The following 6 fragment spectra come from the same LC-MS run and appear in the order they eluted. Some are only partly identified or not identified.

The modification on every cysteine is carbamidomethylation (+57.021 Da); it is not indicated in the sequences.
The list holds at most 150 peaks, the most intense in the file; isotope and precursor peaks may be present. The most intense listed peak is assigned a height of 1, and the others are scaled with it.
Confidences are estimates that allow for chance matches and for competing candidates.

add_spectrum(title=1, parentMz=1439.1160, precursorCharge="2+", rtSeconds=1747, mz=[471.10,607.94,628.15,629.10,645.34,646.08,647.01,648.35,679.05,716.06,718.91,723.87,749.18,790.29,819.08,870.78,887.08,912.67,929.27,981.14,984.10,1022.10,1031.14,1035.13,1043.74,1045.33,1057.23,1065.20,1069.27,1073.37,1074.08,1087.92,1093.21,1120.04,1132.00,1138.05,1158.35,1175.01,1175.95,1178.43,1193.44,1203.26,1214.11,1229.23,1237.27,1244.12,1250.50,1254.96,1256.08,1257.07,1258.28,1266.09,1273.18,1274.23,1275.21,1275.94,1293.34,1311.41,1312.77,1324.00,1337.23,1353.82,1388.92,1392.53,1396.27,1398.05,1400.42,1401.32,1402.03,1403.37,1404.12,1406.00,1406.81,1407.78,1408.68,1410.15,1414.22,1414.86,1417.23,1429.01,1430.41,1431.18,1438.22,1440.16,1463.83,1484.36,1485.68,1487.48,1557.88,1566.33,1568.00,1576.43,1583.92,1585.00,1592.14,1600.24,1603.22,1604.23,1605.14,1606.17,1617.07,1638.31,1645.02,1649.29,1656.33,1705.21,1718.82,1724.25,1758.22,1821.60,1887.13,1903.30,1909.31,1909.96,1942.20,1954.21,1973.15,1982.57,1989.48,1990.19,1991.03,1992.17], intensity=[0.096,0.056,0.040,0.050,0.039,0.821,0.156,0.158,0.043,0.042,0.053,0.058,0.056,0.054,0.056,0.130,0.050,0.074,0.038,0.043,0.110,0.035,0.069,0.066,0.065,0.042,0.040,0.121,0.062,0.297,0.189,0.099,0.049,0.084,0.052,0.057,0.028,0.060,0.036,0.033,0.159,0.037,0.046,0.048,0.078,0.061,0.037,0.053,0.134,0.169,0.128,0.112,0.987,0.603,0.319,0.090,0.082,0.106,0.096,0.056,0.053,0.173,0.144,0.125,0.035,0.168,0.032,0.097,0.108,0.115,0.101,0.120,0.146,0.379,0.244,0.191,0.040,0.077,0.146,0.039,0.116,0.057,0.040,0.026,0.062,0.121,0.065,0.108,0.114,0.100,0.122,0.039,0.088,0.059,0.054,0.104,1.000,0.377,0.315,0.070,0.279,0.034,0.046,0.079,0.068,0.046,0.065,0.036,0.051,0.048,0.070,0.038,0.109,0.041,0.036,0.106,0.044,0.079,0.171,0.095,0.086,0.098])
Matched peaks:
ion	m/z
y6	646.08
y9	981.14
y13	1311.41
y15	1603.22
y19	1989.48
y20²⁺	1073.37
b7	887.08
b8	984.10
b10	1158.35
b11	1273.18
y6-H2O	628.15
y6-NH3	629.10
y10-NH3	1035.13
y13-H2O	1293.34
b11-NH3	1256.08
b14-NH3	1649.29
y6 iso1	647.01
b11 iso1	1274.23
y15 iso1	1604.23
Likeliest peptide: SQEEQERPSSDYETTGAGYDSAQGQR selected as M+1 (probable)
Calculated monoisotopic mass: 2875.2129 Da | Intensity explained: 36%

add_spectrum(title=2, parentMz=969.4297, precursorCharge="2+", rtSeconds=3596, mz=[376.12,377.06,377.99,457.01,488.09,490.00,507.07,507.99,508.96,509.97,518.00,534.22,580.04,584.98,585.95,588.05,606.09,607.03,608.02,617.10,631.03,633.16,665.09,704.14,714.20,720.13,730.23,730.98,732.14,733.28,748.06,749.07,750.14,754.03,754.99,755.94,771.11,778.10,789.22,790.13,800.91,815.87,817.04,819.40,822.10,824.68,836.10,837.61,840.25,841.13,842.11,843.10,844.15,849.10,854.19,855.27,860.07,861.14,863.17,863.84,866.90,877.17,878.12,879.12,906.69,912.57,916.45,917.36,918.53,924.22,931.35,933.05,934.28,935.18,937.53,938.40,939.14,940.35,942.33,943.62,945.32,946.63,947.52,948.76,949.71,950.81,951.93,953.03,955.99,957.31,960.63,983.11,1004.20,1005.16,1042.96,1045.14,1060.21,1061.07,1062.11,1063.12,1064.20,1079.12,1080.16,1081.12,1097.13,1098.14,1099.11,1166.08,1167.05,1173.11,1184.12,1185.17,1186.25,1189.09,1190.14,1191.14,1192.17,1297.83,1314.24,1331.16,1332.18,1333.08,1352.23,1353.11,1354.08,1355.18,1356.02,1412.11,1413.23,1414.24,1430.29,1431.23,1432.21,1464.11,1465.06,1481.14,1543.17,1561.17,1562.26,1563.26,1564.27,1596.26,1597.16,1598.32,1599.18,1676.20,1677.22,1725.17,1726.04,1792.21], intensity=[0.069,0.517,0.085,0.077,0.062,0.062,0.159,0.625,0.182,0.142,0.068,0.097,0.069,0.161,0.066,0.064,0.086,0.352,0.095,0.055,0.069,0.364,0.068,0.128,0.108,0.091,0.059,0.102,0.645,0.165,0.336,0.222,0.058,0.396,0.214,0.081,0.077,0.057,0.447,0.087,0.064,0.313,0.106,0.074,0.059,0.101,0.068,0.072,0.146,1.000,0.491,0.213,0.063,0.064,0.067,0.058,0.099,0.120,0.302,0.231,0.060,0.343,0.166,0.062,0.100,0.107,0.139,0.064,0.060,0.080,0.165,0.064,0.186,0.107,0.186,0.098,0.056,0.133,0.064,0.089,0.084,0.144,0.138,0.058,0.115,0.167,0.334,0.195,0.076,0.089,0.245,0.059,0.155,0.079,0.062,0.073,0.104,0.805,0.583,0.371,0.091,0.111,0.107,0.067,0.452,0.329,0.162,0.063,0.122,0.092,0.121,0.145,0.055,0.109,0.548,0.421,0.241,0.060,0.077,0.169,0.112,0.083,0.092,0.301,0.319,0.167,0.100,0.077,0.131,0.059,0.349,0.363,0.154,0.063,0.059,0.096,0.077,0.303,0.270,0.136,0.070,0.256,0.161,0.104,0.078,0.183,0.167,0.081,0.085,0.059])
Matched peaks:
ion	m/z
y3	377.06
y4	507.99
y5	607.03
y6	754.03
y7	841.13
y8	1004.20
y9	1061.07
y10	1190.14
y11	1353.11
y13	1596.26
y14²⁺	863.17
b4	457.01
b5	584.98
b6	748.06
b7	877.17
b8	934.28
b9	1097.13
b10	1184.12
b12	1430.29
y4-H2O	490.00
b6-NH3	730.98
b7-NH3	860.07
b9-H2O	1079.12
b11-NH3	1314.24
a6	720.13
a7	849.10
y3 iso1	377.99
y4 iso1	508.96
b5 iso1	585.95
y5 iso1	608.02
y6 iso1	754.99
y7 iso1	842.11
b7 iso1	878.12
b8 iso1	935.18
y8 iso1	1005.16
y9 iso1	1062.11
b9 iso1	1098.14
y10 iso1	1191.14
y11 iso1	1354.08
b12 iso1	1431.23
y13 iso1	1597.16
Likeliest peptide: LVEDQYEGYSFVMN(+0.98)DK (probable)
Calculated monoisotopic mass: 1936.8401 Da | Intensity explained: 46%

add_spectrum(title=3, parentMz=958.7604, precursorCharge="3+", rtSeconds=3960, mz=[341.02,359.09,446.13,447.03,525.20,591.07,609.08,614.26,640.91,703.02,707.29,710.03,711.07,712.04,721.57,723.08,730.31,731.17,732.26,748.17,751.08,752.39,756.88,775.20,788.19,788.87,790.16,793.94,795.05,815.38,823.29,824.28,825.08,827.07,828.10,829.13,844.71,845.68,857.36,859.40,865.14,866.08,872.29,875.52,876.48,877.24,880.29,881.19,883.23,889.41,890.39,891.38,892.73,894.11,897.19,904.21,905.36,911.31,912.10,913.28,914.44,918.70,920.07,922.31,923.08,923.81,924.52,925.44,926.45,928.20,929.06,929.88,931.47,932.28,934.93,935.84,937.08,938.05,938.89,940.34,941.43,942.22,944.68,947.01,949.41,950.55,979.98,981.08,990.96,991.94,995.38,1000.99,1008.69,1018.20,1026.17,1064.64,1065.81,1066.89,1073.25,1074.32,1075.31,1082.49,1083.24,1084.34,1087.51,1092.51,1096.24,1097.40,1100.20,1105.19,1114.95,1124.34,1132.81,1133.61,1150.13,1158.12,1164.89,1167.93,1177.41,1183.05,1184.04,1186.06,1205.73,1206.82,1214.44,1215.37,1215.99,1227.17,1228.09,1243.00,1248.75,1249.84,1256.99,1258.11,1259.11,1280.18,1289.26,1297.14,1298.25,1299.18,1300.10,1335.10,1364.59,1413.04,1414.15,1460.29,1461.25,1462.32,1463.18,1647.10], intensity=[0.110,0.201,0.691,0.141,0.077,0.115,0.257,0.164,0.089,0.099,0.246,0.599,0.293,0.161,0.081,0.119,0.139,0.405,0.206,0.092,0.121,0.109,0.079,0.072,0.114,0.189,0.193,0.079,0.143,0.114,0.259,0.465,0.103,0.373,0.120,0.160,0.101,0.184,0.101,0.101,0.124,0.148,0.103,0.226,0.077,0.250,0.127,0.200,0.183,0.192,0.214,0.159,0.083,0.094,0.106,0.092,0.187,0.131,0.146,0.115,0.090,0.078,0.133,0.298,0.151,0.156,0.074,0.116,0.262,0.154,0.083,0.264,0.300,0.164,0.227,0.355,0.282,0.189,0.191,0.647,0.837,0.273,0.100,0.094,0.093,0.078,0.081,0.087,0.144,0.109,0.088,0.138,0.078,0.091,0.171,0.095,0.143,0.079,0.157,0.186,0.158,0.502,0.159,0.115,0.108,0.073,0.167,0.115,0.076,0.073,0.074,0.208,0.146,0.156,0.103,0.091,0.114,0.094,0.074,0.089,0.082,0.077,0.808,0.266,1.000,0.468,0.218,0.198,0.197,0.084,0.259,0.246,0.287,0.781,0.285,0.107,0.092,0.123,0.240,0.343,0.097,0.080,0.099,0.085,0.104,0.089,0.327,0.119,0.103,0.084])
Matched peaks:
ion	m/z
y3	359.09
y4	446.13
y5	609.08
y6	710.03
y7	823.29
y12	1461.25
y12²⁺	731.17
y13²⁺	824.28
y15²⁺	944.68
b6	703.02
b11	1227.17
b11²⁺	614.26
b12²⁺	707.29
b13²⁺	788.87
b17²⁺	1026.17
b18²⁺	1082.49
b21²⁺	1258.11
b23²⁺	1364.59
b20-H2O²⁺	1205.73
y9 or b10-H2O	1096.24
y4 iso1	447.03
y6 iso1	711.07
y12 iso1	1462.32
Likeliest peptide: DSCPDKPDAQIWYN(+0.98)SCLLTYSPDK (unlikely); or DSCPDKPDAQIWYNSCLLTYSPDK selected as M+1 (unlikely)

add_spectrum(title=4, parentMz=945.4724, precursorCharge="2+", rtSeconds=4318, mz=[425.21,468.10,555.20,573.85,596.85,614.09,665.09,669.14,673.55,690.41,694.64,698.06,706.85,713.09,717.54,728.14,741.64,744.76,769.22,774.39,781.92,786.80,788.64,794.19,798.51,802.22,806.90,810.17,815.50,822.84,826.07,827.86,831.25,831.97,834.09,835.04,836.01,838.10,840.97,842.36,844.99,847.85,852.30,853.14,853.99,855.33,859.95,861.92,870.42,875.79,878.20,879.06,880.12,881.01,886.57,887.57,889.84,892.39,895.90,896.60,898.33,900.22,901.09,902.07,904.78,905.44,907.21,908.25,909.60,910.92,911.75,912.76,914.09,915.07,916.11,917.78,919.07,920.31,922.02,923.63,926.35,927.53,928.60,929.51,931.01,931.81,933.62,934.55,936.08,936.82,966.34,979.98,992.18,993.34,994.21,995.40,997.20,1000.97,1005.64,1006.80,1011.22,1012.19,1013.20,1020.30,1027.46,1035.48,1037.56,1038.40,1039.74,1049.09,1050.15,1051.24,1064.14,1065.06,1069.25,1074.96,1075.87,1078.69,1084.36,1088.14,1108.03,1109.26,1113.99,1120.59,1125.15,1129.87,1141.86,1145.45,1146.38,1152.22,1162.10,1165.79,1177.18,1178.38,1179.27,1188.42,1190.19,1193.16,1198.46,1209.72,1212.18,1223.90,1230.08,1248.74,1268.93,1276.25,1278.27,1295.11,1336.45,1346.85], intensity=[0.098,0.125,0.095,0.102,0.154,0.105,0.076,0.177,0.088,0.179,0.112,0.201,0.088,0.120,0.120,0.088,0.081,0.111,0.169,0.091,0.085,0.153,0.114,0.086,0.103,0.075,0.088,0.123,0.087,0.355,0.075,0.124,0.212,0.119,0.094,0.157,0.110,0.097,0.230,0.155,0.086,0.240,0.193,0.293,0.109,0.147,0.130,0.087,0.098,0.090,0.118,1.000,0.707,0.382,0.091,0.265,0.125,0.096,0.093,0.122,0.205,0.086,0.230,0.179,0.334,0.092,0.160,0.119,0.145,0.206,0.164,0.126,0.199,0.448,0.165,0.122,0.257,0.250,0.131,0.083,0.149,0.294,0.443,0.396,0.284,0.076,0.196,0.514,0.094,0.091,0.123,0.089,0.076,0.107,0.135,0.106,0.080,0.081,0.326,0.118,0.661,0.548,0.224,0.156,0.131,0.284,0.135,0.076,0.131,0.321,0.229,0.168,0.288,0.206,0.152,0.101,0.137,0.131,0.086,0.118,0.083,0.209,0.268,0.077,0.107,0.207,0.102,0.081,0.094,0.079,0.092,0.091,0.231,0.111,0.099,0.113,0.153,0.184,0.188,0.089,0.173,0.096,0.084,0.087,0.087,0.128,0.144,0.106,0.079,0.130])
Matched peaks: no ion series assigned
Likeliest peptide: unidentified

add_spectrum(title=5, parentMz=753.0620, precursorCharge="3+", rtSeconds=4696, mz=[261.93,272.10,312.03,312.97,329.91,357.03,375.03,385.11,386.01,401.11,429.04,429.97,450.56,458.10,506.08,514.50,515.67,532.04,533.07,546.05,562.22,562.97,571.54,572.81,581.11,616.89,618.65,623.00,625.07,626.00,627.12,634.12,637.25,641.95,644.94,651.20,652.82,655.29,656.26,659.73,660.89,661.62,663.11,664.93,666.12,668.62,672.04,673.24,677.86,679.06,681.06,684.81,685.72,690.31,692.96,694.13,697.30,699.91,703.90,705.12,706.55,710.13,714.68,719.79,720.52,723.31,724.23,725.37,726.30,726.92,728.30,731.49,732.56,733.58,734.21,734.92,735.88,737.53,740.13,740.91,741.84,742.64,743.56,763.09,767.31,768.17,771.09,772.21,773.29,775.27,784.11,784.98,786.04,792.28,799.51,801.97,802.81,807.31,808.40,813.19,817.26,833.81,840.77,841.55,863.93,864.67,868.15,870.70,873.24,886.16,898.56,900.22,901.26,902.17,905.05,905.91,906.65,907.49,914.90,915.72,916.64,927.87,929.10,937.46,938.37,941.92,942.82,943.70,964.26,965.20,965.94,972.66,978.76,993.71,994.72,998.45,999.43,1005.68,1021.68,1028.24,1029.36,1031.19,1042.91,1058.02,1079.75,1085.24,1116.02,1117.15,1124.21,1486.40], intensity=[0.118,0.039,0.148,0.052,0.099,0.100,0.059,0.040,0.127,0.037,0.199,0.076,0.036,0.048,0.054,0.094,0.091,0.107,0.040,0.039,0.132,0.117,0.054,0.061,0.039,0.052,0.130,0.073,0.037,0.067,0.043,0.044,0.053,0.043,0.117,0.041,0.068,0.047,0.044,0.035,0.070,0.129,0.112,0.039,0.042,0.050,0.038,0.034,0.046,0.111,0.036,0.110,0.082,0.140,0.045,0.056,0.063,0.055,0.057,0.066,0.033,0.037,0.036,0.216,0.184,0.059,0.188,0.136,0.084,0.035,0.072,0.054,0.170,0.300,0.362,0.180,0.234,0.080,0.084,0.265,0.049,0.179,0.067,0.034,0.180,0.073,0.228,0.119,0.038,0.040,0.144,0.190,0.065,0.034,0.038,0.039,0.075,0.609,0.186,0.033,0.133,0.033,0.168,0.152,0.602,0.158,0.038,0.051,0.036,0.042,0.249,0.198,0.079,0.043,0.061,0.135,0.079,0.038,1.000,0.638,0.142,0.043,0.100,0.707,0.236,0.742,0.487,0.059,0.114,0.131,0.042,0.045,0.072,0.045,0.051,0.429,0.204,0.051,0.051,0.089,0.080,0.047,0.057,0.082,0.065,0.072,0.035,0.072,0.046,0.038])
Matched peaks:
ion	m/z
y4	458.10
y7	771.09
y7²⁺	386.01
y9	1028.24
y13²⁺	767.31
y14²⁺	817.26
y16²⁺	914.90
y17²⁺	964.26
b3	329.91
b4	429.04
b6	625.07
b7	724.23
b12²⁺	679.06
y16-H2O²⁺	905.91
b3-H2O	312.03
b13-H2O²⁺	734.92
y8 or b16²⁺	900.22
b4 iso1	429.97
y7 iso1	772.21
Likeliest peptide: DTIVPVVNN(+0.98)YLQEPTDLVAR (unlikely); or DTIVPVVN(+0.98)NYLQEPTDLVAR (unlikely)

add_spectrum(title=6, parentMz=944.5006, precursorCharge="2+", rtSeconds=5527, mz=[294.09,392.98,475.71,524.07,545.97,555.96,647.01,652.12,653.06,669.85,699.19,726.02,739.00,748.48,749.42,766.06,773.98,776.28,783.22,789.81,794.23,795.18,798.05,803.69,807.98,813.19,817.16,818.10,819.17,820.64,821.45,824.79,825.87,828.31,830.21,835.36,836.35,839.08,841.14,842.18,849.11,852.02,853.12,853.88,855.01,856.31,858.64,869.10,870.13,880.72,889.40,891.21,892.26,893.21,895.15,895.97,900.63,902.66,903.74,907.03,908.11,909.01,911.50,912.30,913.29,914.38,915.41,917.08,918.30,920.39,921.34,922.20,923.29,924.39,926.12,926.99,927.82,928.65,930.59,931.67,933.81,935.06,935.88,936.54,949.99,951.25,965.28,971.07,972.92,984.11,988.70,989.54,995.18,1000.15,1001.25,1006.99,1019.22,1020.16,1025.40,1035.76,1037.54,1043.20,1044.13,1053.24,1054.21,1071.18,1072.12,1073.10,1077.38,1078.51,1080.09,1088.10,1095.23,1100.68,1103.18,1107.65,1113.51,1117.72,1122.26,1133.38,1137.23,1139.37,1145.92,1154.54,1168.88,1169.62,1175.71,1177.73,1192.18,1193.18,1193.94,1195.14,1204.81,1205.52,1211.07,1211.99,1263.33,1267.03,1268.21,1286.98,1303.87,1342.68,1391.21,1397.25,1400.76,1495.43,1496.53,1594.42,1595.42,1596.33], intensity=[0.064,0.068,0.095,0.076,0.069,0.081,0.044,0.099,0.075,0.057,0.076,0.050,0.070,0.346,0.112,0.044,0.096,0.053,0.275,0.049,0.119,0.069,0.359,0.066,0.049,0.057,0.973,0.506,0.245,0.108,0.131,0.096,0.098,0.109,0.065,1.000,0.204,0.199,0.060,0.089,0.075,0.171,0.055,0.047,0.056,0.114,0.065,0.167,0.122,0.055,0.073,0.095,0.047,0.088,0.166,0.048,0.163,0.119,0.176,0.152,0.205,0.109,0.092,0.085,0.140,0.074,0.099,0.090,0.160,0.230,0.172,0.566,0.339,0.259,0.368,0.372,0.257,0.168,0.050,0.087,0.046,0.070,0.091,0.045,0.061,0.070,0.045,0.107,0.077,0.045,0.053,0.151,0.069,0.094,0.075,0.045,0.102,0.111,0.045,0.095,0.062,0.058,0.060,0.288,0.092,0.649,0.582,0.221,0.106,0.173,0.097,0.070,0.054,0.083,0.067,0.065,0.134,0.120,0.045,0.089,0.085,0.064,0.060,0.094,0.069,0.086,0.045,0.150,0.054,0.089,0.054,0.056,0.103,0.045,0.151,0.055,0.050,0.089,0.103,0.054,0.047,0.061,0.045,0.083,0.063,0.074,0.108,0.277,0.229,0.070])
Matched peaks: no ion series assigned
Likeliest peptide: unassigned

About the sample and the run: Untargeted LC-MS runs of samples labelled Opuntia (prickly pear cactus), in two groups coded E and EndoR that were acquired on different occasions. Proteins were cut into peptides with trypsin. These are CID spectra. MS2 resolution: low (0.5 m/z tolerance).